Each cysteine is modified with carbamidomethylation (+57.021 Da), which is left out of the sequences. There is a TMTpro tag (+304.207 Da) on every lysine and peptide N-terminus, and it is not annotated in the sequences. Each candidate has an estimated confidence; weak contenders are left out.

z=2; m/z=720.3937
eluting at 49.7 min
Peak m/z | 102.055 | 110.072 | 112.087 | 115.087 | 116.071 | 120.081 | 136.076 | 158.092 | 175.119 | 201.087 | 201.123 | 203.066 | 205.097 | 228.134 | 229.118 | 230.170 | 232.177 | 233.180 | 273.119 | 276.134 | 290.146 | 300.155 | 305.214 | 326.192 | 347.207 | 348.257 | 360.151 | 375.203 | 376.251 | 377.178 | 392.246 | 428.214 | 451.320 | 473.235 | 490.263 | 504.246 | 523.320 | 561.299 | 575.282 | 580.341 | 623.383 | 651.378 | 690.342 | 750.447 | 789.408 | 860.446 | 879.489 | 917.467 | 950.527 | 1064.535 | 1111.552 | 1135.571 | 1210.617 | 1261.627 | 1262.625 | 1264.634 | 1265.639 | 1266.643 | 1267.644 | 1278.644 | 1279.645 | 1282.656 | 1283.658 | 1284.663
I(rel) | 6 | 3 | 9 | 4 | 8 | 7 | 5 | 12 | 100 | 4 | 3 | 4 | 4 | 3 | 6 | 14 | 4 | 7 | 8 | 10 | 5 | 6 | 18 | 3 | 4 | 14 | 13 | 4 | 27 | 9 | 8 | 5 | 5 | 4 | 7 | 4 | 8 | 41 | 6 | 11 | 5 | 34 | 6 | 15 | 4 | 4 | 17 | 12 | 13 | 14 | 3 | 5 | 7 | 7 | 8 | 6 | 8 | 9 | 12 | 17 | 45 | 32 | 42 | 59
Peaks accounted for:
y1 +R 175.119
y2 +D 290.146
y3 +S 377.178
y4 +I 490.263
y5 +A 561.299
y6 +E 690.342
y7 +V 789.408
y8 +A 860.446
y9 +G 917.467
y10 +F 1064.535
b1 +A 376.251
b2 +F 523.320
b3 +G 580.341
b4 +A 651.378
b5 +V 750.447
b6 +E 879.489
b7 +A 950.527
y1-NH3 158.092
y2-NH3 273.119
y3-NH3 360.151
y4-NH3 473.235
a1 348.257
a4 623.383
int EA 201.087
int IS 201.123
int SD 203.066
int FG 205.097
int GAV 228.134
int VE 229.118
int FGA 276.134
int AVE 300.155
int FGAV 375.203
imm. E 102.055
imm. R-NH3 112.087
imm. F 120.081
whole tag 305.214
Candidate: AFGAVEAISDR
Confidence in the match: confident, 99%
Mods: only the fixed ones; Chemical formula: C57[13C]7H103N15[15N]2O20; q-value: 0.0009; Protein: Cathepsin B (CTSB, P07858); Organism: Homo sapiens; Measured neutral mass: 1438.773 Da; Residues whose order the peaks leave open: none

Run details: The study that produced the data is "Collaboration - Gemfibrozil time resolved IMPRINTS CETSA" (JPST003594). The sample is from Homo sapiens. Conditions of this sample: strain: PC3; fraction: 8. Proteins were digested with trypsin. The instrument in this experiment was Q Exactive; ions were fragmented by HCD.